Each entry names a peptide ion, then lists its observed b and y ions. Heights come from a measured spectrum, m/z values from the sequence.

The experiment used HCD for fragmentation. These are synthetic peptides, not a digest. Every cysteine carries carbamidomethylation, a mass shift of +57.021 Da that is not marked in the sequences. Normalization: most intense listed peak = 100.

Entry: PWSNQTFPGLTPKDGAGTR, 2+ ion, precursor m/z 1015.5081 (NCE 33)
BEGIN PEAKS
175.119 [5.2] [y1]
284.139 [21.7] [b2]
371.171 [8.2] [b3]
404.225 [1.6] [y4]
461.247 [54.0] [y5]
485.214 [8.0] [b4]
576.274 [5.1] [y6]
585.317 [7.0] [y12^2]
613.273 [11.8] [b5]
658.852 [1.7] [y13^2]
714.321 [2.5] [b6]
801.421 [29.9] [y8]
861.389 [5.4] [b7]
873.942 [2.7] [y17^2]
902.469 [16.1] [y9]
966.982 [2.4] [y18^2]
1072.575 [10.3] [y11]
1169.627 [100.0] [y12]
1316.696 [23.5] [y13]
1417.743 [13.6] [y14]
1746.877 [2.2] [y17]
END PEAKS

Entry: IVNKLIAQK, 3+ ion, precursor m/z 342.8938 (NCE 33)
BEGIN PEAKS
147.113 [72.9] [y1]
213.160 [12.4] [b2]
275.171 [30.9] [y2]
327.203 [5.1] [b3]
346.208 [100.0] [y3]
350.739 [7.7] [y6^2]
407.761 [12.9] [y7^2]
455.298 [22.0] [b4]
457.295 [3.2] [y8^2]
459.293 [59.6] [y4]
568.382 [10.2] [b5]
572.377 [50.3] [y5]
700.472 [18.6] [y6]
814.515 [8.5] [y7]
END PEAKS

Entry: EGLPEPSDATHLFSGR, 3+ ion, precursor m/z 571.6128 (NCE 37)
BEGIN PEAKS
175.119 [20.0] [y1]
187.071 [40.6] [b2]
319.172 [8.1] [y3]
358.696 [9.9] [y6^2]
409.219 [8.9] [y7^2]
466.241 [29.5] [y4]
502.251 [10.1] [y9^2]
545.767 [21.5] [y10^2]
579.325 [32.0] [y5]
594.294 [100.0] [y11^2]
716.384 [34.5] [y6]
817.432 [16.8] [y7]
888.469 [18.1] [y8]
1090.528 [13.3] [y10]
1187.580 [22.8] [y11]
END PEAKS

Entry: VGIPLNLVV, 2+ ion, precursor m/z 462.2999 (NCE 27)
BEGIN PEAKS
118.086 [50.6] [y1]
217.155 [18.5] [y2]
270.181 [12.8] [b3]
480.318 [14.3] [b5]
594.361 [100.0] [b6]
654.419 [15.5] [y6]
707.445 [98.5] [b7]
END PEAKS

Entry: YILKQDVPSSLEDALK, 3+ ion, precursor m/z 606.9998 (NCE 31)
BEGIN PEAKS
147.113 [20.4] [y1]
260.197 [9.6] [y2]
277.155 [37.0] [b2]
331.234 [14.6] [y3]
381.213 [15.8] [b6^2]
390.239 [5.9] [b3]
446.261 [14.3] [y4]
480.256 [84.8] [y9^2]
518.334 [2.3] [b4]
575.304 [27.9] [y5]
646.392 [8.1] [b5]
688.388 [15.9] [y6]
761.419 [81.5] [b6]
771.922 [3.2] [y14^2]
775.420 [50.8] [y7]
860.488 [47.3] [b7]
862.452 [78.2] [y8]
959.504 [100.0] [y9]
1058.573 [2.1] [y10]
END PEAKS

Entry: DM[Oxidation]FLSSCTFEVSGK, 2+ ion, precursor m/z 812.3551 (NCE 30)
BEGIN PEAKS
147.113 [14.1] [y1]
204.134 [8.9] [y2]
263.070 [100.0] [b2]
291.166 [32.2] [y3]
390.235 [19.5] [y4]
410.138 [78.5] [b3]
519.277 [12.7] [y5]
523.222 [10.3] [b4]
666.346 [10.7] [y6]
767.393 [9.5] [y7]
927.424 [14.3] [y8]
1014.456 [28.4] [y9]
1101.488 [88.9] [y10]
1214.572 [29.3] [y11]
1361.641 [24.1] [y12]
END PEAKS

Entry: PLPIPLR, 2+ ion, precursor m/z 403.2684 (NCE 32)
BEGIN PEAKS
175.119 [7.5] [y1]
211.144 [21.4] [b2]
249.674 [0.1] [y4^2]
288.203 [0.3] [y2]
298.200 [6.2] [y5^2]
308.197 [1.1] [b3]
354.742 [0.5] [y6^2]
385.256 [35.0] [y3]
421.281 [0.4] [b4]
498.340 [4.0] [y4]
595.393 [100.0] [y5]
708.477 [4.0] [y6]
END PEAKS

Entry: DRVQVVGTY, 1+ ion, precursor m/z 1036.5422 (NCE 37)
BEGIN PEAKS
182.081 [12.9] [y1]
272.135 [62.1] [b2]
283.129 [8.3] [y2]
371.204 [52.4] [b3]
439.219 [8.2] [y4]
499.262 [25.0] [b4]
598.331 [15.7] [b5]
697.399 [8.3] [b6]
921.515 [100.0] [y8]
END PEAKS

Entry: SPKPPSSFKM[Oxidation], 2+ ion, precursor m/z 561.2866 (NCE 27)
BEGIN PEAKS
166.053 [51.8] [y1]
185.092 [22.3] [b2]
294.148 [5.9] [y2]
313.187 [38.7] [b3]
405.197 [15.0] [y7^2]
410.240 [4.1] [b4]
469.244 [42.0] [y8^2]
478.764 [10.0] [b9^2]
517.771 [7.5] [y9^2]
681.357 [5.5] [b7]
712.333 [13.0] [y6]
809.386 [100.0] [y7]
828.425 [23.0] [b8]
937.481 [7.3] [y8]
956.520 [23.0] [b9]
END PEAKS

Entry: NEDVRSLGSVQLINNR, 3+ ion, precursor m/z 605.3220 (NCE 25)
BEGIN PEAKS
175.119 [16.5] [y1]
244.093 [31.8] [b2]
379.219 [19.7] [y6^2]
403.205 [38.8] [y3]
428.754 [12.1] [y7^2]
479.733 [18.7] [b9^2]
516.289 [100.0] [y4]
529.267 [13.2] [b10^2]
593.297 [60.4] [b11^2]
629.373 [86.5] [y5]
649.839 [17.9] [b12^2]
728.423 [15.2] [y13^2]
757.432 [72.9] [y6]
763.402 [26.9] [b14^2]
785.937 [46.4] [y14^2]
814.405 [19.9] [b7]
958.459 [22.2] [b9]
1057.527 [27.0] [b10]
END PEAKS

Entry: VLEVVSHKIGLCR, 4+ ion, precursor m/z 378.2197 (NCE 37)
BEGIN PEAKS
175.119 [74.0] [y1]
213.160 [11.2] [b2]
335.150 [11.7] [y2]
342.202 [2.9] [b3]
373.721 [8.4] [y6^2]
442.250 [19.3] [y7^2]
448.234 [7.1] [y3]
485.766 [18.1] [y8^2]
505.255 [67.3] [y4]
535.300 [6.7] [y9^2]
584.835 [3.4] [y10^2]
618.339 [100.0] [y5]
746.434 [79.3] [y6]
883.493 [13.0] [y7]
970.525 [16.0] [y8]
1069.594 [6.0] [y9]
END PEAKS